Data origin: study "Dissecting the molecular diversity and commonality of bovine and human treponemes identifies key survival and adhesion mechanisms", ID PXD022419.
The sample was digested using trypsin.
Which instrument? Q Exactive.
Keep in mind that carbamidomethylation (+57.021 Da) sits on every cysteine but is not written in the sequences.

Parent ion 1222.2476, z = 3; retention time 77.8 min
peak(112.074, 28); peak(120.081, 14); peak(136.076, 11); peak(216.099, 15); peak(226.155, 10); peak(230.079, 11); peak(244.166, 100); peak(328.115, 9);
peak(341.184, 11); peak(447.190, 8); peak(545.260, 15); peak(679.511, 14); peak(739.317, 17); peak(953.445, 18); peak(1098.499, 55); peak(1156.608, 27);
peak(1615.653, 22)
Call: DGGMIQHITYPDDFMSQQETTISQIVALADDPK
Match probability: 0.60
Ions assigned:
imm. F 120.081
imm. Y 136.076
int. SQ 216.099
y2-18 226.155
b3 230.079
y2 244.166
int. PDD 328.115
y3-18 341.184
y5 545.260
b7 739.317
b9 953.445
b10-18 1098.499
y11 1156.608